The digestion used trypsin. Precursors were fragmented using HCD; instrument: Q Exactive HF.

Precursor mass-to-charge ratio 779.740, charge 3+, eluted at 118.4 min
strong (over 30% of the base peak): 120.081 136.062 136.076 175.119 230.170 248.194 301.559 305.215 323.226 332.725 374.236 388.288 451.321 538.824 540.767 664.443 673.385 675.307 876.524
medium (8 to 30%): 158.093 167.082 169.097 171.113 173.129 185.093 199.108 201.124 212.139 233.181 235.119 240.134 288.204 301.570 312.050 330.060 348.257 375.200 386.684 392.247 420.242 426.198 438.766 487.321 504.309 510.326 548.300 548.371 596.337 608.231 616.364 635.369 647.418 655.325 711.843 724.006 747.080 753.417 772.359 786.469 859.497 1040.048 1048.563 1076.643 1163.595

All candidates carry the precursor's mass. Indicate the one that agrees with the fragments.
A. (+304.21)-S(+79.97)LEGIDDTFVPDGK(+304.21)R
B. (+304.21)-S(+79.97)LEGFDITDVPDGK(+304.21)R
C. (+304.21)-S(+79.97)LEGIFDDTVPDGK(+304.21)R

It's C: (+304.21)-S(+79.97)LEGIFDDTVPDGK(+304.21)R. Counting the matched b and y ions gives 5 for A, 6 for B and 8 for C.

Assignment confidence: 0.99
Fragment matches: 120.081: immonium F; 158.093: y1-NH3; 175.119: y1; 305.215: whole tag; 332.725: y3++; 438.766: y5++; 487.321: b2-H3PO4; 538.824: y7++; 596.337: y8++; 616.364: b3-H3PO4; 647.418: y3-NH3; 664.443: y3; 673.385: b4-H3PO4; 747.080: precursor-H3PO4+++; 786.469: b5-H3PO4; 859.497: y5-NH3; 876.524: y5; 1048.563: b7-H3PO4; 1076.643: y7; 1163.595: b8-H3PO4